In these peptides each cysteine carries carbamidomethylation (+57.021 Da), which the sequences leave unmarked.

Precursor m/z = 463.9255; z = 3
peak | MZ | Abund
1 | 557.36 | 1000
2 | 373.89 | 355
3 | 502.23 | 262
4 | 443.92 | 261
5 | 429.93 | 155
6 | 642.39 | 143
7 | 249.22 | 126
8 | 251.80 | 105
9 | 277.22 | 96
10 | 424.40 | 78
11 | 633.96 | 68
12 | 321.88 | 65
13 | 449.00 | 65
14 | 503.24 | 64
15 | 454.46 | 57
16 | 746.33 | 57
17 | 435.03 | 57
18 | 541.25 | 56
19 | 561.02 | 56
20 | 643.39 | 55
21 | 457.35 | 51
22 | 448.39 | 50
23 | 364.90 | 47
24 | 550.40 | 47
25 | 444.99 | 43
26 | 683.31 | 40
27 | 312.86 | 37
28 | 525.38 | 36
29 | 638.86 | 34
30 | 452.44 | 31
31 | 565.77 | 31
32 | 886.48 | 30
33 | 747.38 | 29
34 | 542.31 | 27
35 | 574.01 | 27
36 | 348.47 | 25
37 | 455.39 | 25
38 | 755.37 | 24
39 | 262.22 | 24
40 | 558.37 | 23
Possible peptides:
* LIIYMISSFFR	highly likely
Formula: C68H104N14O15S
Calculated monoisotopic mass: 1388.7526 Da
Precursor mass error: +1.5 ppm
Intensity explained: 17%
Measured neutral mass: 1388.755 Da
Fragment assignments:
373.89: b6²⁺
443.92: y7²⁺
638.86: y10²⁺

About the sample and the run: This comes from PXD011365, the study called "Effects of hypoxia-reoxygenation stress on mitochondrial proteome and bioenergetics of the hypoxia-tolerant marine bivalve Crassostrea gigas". The sample was taken from Magallana gigas. Digestion protease: trypsin. The data were collected using CID fragmentation. The fragment scans are low resolution (about ±0.5 m/z).